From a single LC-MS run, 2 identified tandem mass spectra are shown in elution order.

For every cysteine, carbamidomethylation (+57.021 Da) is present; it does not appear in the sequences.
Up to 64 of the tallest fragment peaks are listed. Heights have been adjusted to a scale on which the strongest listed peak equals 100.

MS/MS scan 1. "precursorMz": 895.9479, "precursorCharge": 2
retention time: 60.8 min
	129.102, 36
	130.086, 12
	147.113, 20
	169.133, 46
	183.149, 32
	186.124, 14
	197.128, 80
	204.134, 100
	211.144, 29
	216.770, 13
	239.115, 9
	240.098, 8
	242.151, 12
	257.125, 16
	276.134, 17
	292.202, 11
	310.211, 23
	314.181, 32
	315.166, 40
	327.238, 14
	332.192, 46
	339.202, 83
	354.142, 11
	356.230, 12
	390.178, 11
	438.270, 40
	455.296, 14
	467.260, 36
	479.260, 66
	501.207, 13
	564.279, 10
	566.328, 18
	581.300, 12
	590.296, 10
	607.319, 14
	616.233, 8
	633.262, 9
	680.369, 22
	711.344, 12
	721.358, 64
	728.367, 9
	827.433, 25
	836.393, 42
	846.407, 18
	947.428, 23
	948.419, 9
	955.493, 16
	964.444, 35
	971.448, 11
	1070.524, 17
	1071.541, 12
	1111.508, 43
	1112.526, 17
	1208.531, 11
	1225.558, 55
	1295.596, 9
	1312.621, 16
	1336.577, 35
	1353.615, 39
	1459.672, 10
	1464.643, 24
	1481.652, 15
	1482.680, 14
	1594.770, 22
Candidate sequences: {"VPLQQNFQDNQFQGK": 0.99}
Peak identities: 129.102 y(1)-18 | 130.086 y(1)-17 | 147.113 y(1) | 169.133 a(2) | 183.149 int. PL-28 | 186.124 y(2)-18 | 197.128 b(2) | 204.134 y(2) | 211.144 int. PL | 242.151 int. LQ | 257.125 int. QQ | 276.134 int. FQ | 292.202 b(3)-18 | 310.211 b(3) | 314.181 y(3)-18 | 315.166 y(3)-17 | 332.192 y(3) | 339.202 int. PLQ | 390.178 int. QNF | 438.270 b(4) | 467.260 int. PLQQ | 479.260 y(4) | 566.328 b(5) | 581.300 int. PLQQN | 590.296 y(5)-17 | 607.319 y(5) | 680.369 b(6) | 721.358 y(6) | 728.367 int. PLQQNF | 827.433 b(7) | 836.393 y(7) | 846.407 y(14)(2+) | 947.428 y(8)-17 | 955.493 b(8) | 964.444 y(8) | 1070.524 b(9) | 1111.508 y(9) | 1208.531 y(10)-17 | 1225.558 y(10) | 1295.596 b(11)-17 | 1312.621 b(11) | 1336.577 y(11)-17 | 1353.615 y(11) | 1459.672 b(12) | 1464.643 y(12)-17 | 1481.652 y(12) | 1594.770 y(13)

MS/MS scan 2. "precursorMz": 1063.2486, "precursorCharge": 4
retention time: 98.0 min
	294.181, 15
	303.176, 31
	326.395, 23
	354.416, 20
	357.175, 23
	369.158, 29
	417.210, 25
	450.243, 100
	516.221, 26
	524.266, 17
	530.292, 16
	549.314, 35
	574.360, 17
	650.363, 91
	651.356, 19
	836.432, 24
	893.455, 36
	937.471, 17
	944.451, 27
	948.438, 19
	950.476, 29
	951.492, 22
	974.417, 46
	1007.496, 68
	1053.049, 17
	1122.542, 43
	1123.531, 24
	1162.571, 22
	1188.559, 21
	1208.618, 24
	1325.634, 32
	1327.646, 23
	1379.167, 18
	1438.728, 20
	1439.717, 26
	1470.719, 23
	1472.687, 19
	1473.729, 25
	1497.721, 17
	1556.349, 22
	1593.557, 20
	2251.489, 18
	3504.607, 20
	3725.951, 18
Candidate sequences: {"GYFLSGWHTIYLPDCRPLTVLCDM[Oxidation]DTDGGGWTVFQR": 0.90}
Peak identities: 303.176 y(2) | 450.243 y(3) | 549.314 y(4) | 650.363 y(5) | 836.432 y(6) | 893.455 y(7) | 948.438 b(8) | 950.476 y(8) | 1007.496 y(9) | 1122.542 y(10) | 1162.571 b(10) | 1325.634 b(11) | 1438.728 b(12)

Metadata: Organism of origin: Homo sapiens. Wound fluid proteins separated by gel; gel regions excised, reduced, alkylated, in-gel trypsin digested; retention time peptide standards spiked; nano-LC with trap column, 90 min gradient; Q Exactive HF data-dependent acquisition, label-free. Proteins were proteolysed with trypsin. Run on Q Exactive HF.